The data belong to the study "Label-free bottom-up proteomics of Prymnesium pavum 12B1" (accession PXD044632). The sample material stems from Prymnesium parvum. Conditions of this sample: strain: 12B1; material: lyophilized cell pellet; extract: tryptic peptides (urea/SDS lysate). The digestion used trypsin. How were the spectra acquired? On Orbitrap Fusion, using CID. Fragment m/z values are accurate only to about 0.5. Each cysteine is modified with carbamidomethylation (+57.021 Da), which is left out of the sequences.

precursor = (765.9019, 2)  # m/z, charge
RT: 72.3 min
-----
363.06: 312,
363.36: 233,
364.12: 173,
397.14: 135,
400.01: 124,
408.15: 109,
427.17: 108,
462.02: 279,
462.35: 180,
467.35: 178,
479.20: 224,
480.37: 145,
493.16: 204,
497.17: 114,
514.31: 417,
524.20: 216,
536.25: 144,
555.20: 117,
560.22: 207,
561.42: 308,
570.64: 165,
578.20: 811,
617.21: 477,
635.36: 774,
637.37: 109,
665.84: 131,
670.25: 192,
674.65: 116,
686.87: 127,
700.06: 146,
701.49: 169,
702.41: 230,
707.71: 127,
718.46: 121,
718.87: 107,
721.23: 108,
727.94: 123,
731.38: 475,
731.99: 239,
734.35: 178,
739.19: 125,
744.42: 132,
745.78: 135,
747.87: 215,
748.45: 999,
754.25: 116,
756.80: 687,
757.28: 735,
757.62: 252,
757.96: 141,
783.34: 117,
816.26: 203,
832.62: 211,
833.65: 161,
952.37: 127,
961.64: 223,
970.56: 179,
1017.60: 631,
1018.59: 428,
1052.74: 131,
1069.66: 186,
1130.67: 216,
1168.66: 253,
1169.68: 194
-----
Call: ASNQLGQTGIVVGMR, firm, 99%
Calculated mass: 1529.7984 Da
Error: -6.0 ppm
Bonds covered: 8 of 14
From protein: UBC core domain-containing protein (AB1Y20_008763, A0AB34IVH7)
Residues: 95-109
Protein's organism: Prymnesium parvum
Peak assignments:
363.06  y3
462.35  y4
497.17  b5-NH3
514.31  b5
561.42  y5
686.87  y13(2+)
731.38  y7
757.28  precursor-H2O(2+)
783.34  b8-NH3
832.62  y8
970.56  b10
1017.60  y10
1018.59  y10 iso1
1069.66  b11
1130.67  y11
1168.66  b12
1169.68  b12 iso1